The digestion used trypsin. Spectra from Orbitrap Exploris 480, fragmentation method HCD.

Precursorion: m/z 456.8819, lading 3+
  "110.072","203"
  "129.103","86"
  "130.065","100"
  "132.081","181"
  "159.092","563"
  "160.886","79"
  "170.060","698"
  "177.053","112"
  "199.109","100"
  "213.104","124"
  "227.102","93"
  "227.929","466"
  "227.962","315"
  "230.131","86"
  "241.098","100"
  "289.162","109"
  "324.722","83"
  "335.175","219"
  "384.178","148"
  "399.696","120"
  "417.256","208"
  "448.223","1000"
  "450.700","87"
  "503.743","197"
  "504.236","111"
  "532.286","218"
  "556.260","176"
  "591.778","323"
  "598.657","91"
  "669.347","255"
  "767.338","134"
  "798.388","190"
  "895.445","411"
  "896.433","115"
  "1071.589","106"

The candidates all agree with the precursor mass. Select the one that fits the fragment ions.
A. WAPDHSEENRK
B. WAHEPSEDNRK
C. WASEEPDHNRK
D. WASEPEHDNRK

Result: D, WASEPEHDNRK.

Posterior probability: 0.99
Peak identities:
417.26 y3
532.29 y4
669.35 y5
335.18 y5++
798.39 y6
399.70 y6++
895.45 y7
448.22 y7++
556.26 y9++
591.78 y10++
129.10 y1-H2O
503.74 y8-H2O++
504.24 y8-NH3++
230.13 a2
199.11 EP-CO internal
227.10 EP internal
110.07 immonium H
159.09 immonium W